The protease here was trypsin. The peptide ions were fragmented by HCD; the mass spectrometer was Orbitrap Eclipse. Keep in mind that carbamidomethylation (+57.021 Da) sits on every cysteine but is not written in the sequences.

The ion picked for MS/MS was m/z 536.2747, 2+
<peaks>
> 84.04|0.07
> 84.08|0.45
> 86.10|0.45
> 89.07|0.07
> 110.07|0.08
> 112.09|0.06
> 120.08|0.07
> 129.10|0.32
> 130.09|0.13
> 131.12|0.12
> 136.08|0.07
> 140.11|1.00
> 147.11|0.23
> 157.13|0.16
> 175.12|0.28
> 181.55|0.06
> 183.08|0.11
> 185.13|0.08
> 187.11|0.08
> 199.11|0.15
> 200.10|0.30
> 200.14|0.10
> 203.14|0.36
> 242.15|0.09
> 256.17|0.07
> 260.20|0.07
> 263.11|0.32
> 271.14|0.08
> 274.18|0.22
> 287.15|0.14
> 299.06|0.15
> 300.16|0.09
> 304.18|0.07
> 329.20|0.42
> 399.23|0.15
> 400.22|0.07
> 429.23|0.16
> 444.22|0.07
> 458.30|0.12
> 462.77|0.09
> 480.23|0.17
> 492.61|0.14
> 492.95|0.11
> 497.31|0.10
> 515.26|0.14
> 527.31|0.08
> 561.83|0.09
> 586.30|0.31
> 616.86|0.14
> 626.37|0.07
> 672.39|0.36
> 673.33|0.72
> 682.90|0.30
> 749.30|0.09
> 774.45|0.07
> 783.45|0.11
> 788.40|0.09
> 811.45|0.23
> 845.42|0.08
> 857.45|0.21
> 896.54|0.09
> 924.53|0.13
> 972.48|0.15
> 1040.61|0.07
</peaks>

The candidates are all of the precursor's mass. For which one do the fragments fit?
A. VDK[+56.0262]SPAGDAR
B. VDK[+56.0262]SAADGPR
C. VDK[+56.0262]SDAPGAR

B, sequence VDK[+56.0262]SAADGPR. Count the b and y ions that match: 7 for A, 10 for B and 8 for C.

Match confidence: 0.90
Marked peaks: imm(R-NH3) at 112.09, y1 at 175.12, a2 at 187.11, y3 at 329.20, b3 at 399.23, y8²⁺ at 429.23, y4 at 444.22, y5 at 515.26, y6 at 586.30, y7 at 673.33, y8 at 857.45, y9 at 972.48